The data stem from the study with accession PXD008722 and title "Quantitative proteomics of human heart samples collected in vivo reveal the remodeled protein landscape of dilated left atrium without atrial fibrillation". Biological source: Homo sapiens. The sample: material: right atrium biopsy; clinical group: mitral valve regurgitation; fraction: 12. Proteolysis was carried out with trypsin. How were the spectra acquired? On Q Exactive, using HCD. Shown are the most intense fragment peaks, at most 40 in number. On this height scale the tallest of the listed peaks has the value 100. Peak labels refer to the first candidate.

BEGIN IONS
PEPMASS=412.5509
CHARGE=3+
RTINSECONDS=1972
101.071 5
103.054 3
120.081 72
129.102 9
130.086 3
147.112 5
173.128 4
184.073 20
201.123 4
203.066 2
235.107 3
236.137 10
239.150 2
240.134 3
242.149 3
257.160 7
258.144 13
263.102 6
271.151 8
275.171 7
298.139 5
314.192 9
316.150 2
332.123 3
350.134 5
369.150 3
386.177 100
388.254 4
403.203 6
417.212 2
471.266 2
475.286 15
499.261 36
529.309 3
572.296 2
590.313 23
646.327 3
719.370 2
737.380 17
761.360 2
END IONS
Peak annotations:
  147.112 y1 +K
  275.171 y2 +Q
  388.254 y3 +L
  475.286 y4 +S
  590.313 y5 +D
  737.380 y6 +F
  271.151 b2 +RN
  386.177 b3 +D
  499.261 b4 +I
  646.327 b5 +F
  761.360 b6 +D
  129.102 y1-H2O
  130.086 y1-NH3
  257.160 y2-H2O
  258.144 y2-NH3
  719.370 y6-H2O
  369.150 b3-NH3
  471.266 a4
  173.128 int(SL-CO)
  201.123 int(SL)
  203.066 int(DS)
  235.107 int(FD-CO)
  242.149 int(LQ)
  263.102 int(FD)
  298.139 int(DSL-H2O)
  316.150 int(DSL)
  332.123 int(FDS-H2O)
  350.134 int(FDS)
  101.071 Imm-Q
  120.081 Imm-F
Proposed sequence: RNDIFDSLQK
Estimated probability: 99%
Mods: none
Mass error: +0.2 ppm
Share of listed intensity explained: 86%
Bonds covered: 8 of 9
Source protein: Exopolyphosphatase PRUNE1 (PRUNE1, Q86TP1)
Location: 211-220
Protein's organism: Homo sapiens
Observed mass: 1234.631 Da
Stretches of unproven order: R1-N2